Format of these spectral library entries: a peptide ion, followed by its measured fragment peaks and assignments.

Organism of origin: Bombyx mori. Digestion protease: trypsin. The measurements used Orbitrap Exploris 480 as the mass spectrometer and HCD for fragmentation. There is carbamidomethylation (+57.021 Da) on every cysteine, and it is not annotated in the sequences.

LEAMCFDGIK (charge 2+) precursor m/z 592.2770
127.087:12
129.066:4
129.102:42 y1-H2O
130.086:16 y1-NH3
133.043:15 immonium C(cam)
136.076:33
141.103:4
143.118:10 internal-GI-CO
147.113:31 y1
155.081:6
157.134:6
158.093:5
159.091:10
167.093:4
169.134:5
171.114:3 internal-GI
173.092:5 internal-EA-CO
173.129:5
175.090:12
175.119:22
183.077:3 internal-EA-H2O
183.150:3
196.145:7
197.128:16
199.108:3
200.104:3
201.087:8 internal-EA
201.124:4
215.139:100 a2
216.098:3
219.113:4
219.149:6
224.140:5
225.124:3 b2-H2O
228.135:4
230.115:3
233.094:4
233.165:4
242.150:3
243.134:70 b2
244.167:7
245.131:3
247.144:5
249.161:4
251.103:18
260.196:4 y2
279.100:4
280.112:6 internal-CF-CO
286.141:3 internal-DGI
289.163:3
292.079:6 internal-MC
293.115:3
308.106:6 internal-CF
314.172:20 b3
315.171:3
317.219:36 y3
320.125:4 internal-FDG
338.183:14
343.172:3
363.117:7 internal-AMC
393.146:4
405.211:4
418.232:3
423.135:12 internal-CFD
432.248:12 y4
452.228:3
453.217:5
476.282:4
480.154:10 internal-CFDG
503.690:3
523.222:9
538.204:3
546.713:6
547.217:7
565.230:6
579.315:15 y5
589.374:6
643.359:5
652.340:3
653.348:4
660.390:37
661.404:4
682.237:4
699.409:3
716.346:3
717.359:4
722.325:4 y6-NH3
728.376:4
739.346:36 y6
741.344:3
791.441:4
807.453:12
846.462:4
870.387:21 y7
905.487:6
941.423:49 y8
970.513:15
1052.453:5 y9-H2O
1057.546:28
1070.467:15 y9
Est. probability: 0.99